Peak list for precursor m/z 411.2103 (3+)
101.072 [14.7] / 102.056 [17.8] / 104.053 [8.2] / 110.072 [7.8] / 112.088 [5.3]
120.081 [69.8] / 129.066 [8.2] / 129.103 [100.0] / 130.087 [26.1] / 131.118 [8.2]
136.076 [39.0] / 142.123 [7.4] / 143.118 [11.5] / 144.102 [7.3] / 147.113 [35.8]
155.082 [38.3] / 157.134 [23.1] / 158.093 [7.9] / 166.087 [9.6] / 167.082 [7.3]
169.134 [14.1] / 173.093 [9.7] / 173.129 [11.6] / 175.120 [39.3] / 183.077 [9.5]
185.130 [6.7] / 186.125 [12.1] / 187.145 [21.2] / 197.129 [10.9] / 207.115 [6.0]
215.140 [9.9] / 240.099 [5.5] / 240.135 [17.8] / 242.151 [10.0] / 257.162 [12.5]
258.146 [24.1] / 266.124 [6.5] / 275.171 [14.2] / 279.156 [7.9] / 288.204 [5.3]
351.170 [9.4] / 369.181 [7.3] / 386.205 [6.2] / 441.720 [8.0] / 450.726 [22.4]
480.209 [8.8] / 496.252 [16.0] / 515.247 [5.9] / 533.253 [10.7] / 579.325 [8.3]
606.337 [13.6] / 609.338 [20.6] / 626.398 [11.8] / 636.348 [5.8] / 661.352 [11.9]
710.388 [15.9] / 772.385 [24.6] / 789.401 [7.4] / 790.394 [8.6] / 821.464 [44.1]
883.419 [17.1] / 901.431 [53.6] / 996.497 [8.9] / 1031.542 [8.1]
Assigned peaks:
imm(Q): 101.072
a1: 102.056
y1-H2O: 129.103
y1-NH3: 130.087
y1: 147.113
a2: 173.093
b2-H2O: 183.077
y2-H2O: 257.162
y2-NH3: 258.146
y2: 275.171
y3-H2O: 386.205
y7-H2O^2: 450.726
y4-H2O: 515.247
y4: 533.253
y5: 661.352
y6-H2O: 772.385
y6: 790.394
y7-NH3: 901.431
y8: 1031.542
Putative peptide: EALQEKEEQK
Conf.: confident, 99%
Modified residues: none | Monoisotopic mass: 1230.6092 Da | Explained intensity: 39% | Bonds covered: 6 of 9 | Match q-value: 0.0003 | Protein match: Splicing factor 3B subunit 2 (SF3B2, Q13435) | Protein's organism: Homo sapiens

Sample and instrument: Sample source (organism): Homo sapiens. The sample: strain: HCT116 RAD21-mAID-mClover OsTIR1; material: chromatin-bound protein immunoprecipitate. The digest was prepared with trypsin. Run on Q Exactive. Fragments with a clear isotope pattern were recalculated as singly charged ions.